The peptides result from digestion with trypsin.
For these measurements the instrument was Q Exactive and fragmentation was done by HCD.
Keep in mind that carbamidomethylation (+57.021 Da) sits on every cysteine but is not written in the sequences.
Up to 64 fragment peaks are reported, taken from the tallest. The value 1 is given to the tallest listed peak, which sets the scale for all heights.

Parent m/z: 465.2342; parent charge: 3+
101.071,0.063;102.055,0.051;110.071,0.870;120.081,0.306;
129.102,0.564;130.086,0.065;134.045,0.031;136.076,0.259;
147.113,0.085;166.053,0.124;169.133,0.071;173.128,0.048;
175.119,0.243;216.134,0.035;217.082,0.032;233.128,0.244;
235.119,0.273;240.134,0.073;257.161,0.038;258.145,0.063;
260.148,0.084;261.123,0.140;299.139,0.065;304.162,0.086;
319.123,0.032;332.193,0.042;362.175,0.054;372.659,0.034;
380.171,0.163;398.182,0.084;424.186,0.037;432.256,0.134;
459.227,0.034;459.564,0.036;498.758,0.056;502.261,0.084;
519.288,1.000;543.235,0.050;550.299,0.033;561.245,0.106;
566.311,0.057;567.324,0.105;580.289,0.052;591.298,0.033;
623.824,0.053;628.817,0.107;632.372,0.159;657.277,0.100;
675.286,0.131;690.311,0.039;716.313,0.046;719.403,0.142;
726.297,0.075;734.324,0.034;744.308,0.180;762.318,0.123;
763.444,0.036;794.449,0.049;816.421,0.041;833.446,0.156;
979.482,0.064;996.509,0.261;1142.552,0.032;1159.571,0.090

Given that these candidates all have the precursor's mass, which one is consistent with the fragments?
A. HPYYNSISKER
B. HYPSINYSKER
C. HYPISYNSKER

Choice A, HPYYNSISKER.

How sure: 0.99
Annotated peaks:
175.119,y1 +R
304.162,y2 +E
432.256,y3 +K
519.288,y4 +S
260.148,y4^2
632.372,y5 +I
719.403,y6 +S
833.446,y7 +N
996.509,y8 +Y
498.758,y8^2
1159.571,y9 +Y
580.289,y9^2
628.817,y10^2 +P
235.119,b2 +HP
398.182,b3 +Y
561.245,b4 +Y
675.286,b5 +N
762.318,b6 +S
502.261,y4-NH3
816.421,y7-NH3
979.482,y8-NH3
1142.552,y9-NH3
380.171,b3-H2O
543.235,b4-H2O
657.277,b5-H2O
744.308,b6-H2O
372.659,b6-H2O^2
734.324,a6
459.227,precursor-H2O^3
216.134,int(SK)
233.128,int(PY-CO)
240.134,int(KE-H2O)
258.145,int(KE)
261.123,int(PY)
424.186,int(PYY)
102.055,imm. E
110.071,imm. H
136.076,imm. Y
459.564,precursor-H2O^3+i